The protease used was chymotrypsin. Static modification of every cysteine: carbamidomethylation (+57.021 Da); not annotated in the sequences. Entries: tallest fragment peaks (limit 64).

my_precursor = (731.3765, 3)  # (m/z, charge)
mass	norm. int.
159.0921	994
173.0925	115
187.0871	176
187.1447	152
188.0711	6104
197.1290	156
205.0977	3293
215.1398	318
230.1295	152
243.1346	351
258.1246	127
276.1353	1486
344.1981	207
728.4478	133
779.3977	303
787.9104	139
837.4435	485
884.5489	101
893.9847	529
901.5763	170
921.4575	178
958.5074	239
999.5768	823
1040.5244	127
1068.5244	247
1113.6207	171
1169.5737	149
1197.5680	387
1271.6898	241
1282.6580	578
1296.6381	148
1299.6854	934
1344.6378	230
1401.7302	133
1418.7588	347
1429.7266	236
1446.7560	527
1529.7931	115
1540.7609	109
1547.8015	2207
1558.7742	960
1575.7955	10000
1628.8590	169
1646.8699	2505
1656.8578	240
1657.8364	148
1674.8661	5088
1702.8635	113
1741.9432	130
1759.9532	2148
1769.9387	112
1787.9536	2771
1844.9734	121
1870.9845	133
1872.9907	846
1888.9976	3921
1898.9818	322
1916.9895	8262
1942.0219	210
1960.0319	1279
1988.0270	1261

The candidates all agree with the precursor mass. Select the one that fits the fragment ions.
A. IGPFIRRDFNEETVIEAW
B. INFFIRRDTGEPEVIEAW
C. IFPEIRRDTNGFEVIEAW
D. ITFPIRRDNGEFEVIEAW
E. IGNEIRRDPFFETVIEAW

(D)
Series b and y, matched ions: 7 for A, 9 for B, 9 for C, 14 for D and 7 for E.

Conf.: 99%
What each peak is:
- 1575.7955: b13
- 1916.9895: b16
- 1674.8661: b14
- 1888.9976: a16
- 205.0977: y1
- 1787.9536: b15
- 1646.8699: a14
- 1547.8015: a13
- 1759.9532: a15
- 276.1353: y2
- 1960.0319: a17
- 1988.0270: b17
- 159.0921: Imm-W
- 1558.7742: b13-NH3
- 1299.6854: b11
- 999.5768: b8
- 1282.6580: b11-NH3
- 1446.7560: b12
- 243.1346: int IE
- 1418.7588: a12
- 1898.9818: b16-H2O
- 215.1398: b2
- 779.3977: b13-H2O²⁺
- 1271.6898: a11
- 1656.8578: b14-H2O
- 1429.7266: b12-NH3
- 344.1981: b3-H2O
- 187.0871: y1-H2O
- 1113.6207: b9
- 197.1290: b2-H2O
- 187.1447: a2
- 1657.8364: b14-NH3
- 728.4478: b6
- 258.1246: y2-H2O
- 1769.9387: b15-H2O
- 884.5489: b7